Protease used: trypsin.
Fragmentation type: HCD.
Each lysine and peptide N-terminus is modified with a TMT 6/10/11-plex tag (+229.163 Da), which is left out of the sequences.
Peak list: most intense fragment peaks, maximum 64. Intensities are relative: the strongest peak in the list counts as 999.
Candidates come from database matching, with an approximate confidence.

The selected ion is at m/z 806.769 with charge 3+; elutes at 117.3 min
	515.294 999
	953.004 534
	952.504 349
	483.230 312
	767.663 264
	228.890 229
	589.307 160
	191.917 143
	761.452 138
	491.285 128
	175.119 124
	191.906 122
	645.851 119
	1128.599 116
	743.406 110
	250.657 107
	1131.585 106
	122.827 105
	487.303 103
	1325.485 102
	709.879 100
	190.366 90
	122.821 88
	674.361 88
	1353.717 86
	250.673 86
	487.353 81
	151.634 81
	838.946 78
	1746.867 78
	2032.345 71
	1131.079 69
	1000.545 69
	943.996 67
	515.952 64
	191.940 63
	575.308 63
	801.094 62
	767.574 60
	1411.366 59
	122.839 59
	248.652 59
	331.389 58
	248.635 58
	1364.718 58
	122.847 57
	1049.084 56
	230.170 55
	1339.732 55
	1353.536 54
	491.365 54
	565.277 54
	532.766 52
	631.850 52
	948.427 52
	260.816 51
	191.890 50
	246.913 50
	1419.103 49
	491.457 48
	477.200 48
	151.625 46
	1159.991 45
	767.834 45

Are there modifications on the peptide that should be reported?
Nope.

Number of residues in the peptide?
Its length is 21 residues.

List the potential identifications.
1) YGDREDVLIGAGTVLDPATAR, probability 99%

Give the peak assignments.
175.119 y1, 515.294 y5, 743.406 y7, 1000.545 y10, 1128.599 y12, 565.277 b3, 483.230 b6(2+), 532.766 b7(2+), 589.307 b8(2+), 645.851 b9(2+), 674.361 b10(2+), 709.879 b11(2+), 952.504 b16(2+), 948.427 b6-NH3, 943.996 b16-NH3(2+), 801.094 precursor-NH3(3+), 230.170 whole tag, 953.004 b16(2+) iso1

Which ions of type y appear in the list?
y1, y5, y7, y10 and y12.

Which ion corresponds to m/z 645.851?
m/z 645.851 is identified as b9(2+), representing the first 9 residues (YGDREDVLI), charge 2+.

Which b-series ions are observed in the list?
b3, b6, b7, b8, b9, b10, b11 and b16.